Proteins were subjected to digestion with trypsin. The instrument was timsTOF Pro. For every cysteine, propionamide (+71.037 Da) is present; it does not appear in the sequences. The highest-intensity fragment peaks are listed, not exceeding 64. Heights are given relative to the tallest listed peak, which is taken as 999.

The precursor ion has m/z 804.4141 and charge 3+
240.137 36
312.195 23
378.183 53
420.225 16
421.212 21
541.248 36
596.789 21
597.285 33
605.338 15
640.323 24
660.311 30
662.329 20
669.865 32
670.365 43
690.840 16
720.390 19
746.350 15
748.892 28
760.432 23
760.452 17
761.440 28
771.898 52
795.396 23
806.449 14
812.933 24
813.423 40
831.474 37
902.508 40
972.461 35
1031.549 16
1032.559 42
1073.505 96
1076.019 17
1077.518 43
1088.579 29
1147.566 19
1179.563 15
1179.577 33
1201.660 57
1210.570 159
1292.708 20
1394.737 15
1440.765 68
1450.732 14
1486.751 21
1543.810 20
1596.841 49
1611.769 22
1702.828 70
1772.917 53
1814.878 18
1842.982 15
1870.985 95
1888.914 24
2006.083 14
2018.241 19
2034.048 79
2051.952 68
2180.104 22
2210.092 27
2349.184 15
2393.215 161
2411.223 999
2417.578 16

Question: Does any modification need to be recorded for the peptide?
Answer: No, there is none to report.

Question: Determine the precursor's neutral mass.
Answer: (m/z − 1.00728) × 3 = 2410.220 Da.

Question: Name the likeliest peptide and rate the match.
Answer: {"RTELFIAAEGIHTGQFVYCGK": "99%"}

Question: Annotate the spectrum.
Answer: 378.183: y3, 541.248: y4, 596.789: y10-H2O^2, 597.285: y10-NH3^2, 640.323: y5, 662.329: y11^2, 669.865: b12^2, 670.365: b12^2+i, 690.840: y12^2, 720.390: b13^2, 746.350: y13-H2O^2, 748.892: b14^2, 760.432: b6, 812.933: b15^2, 831.474: b7, 902.508: b8, 972.461: y8, 1031.549: b9, 1073.505: y9, 1077.518: y19^2, 1088.579: b10, 1201.660: b11, 1210.570: y10, 1842.982: a17, 1870.985: b17, 2034.048: b18, 2411.223: p

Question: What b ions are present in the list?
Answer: b6, b7, b8, b9, b10, b11, b12, b13, b14, b15, b17 and b18.